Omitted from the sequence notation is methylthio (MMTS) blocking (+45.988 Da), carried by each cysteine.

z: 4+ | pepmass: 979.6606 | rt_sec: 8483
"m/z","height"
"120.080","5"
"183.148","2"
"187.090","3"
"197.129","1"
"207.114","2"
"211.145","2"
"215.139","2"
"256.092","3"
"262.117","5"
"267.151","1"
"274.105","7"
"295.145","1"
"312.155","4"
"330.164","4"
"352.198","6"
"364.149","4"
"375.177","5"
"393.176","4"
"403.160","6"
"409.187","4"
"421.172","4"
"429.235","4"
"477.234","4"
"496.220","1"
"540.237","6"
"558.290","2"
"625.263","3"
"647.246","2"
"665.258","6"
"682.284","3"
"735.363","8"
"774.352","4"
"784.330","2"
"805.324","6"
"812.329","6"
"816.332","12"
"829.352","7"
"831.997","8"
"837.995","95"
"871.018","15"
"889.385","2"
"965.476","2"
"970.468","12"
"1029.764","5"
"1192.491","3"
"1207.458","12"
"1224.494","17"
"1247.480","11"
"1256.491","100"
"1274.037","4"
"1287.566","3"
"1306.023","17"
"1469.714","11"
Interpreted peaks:
- y6, 774.352
- y7 +D, 889.385
- y21^2, 1256.491
- y21^3, 837.995
- y22^2 +V, 1306.023
- y22^3, 871.018
- y26^3, 1029.764
- b3 +ADS, 274.105
- b4 +F, 421.172
- b6 +FN, 682.284
- b7 +F, 829.352
- b10 +FDT, 1192.491
- y21-CH4SO^2, 1224.494
- y21-H2O^2, 1247.480
- b3-H2O, 256.092
- b4-H2O, 403.160
- b6-NH3, 665.258
- b7-NH3, 812.329
- b11-H2O, 1287.566
- a4, 393.176
- internal VP, 197.129
- internal TI, 215.139
- internal FN, 262.117
- internal FF-CO, 267.151
- internal FF, 295.145
- internal DTI-H2O, 312.155
- internal DTI, 330.164
- internal FDT, 364.149
- internal FFN, 409.187
- internal DTIV, 429.235
- internal FDTI, 477.234
- internal SFFN, 496.220
- immonium F, 120.080
Call: ADSFFNFFDTIVPPTEDHKNEDDDDDDSHDLM(ox)R
Confidence in the match: 90%
Modified residues: oxidation on M32 | Precursor mass error: +0.2 ppm | Explained intensity: 77% | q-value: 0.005 | Protein match: Nucleosome assembly protein 1-like 1 (HPBE_LOCUS6698, A0A183FIH4) | Residues: 243-275 | Neutral mass: 3914.613 Da | Stretches of unproven order: A1-S3, F5-N6, F8-T10, P13-D26, S28-R33

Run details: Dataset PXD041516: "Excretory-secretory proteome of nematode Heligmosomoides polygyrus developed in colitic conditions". Organism(s): Heligmosomoides polygyrus bakeri. The sample: material: excretory-secretory products; time: L4 stage (6 days post infection). Protease: trypsin. Data acquired on LTQ Orbitrap Elite.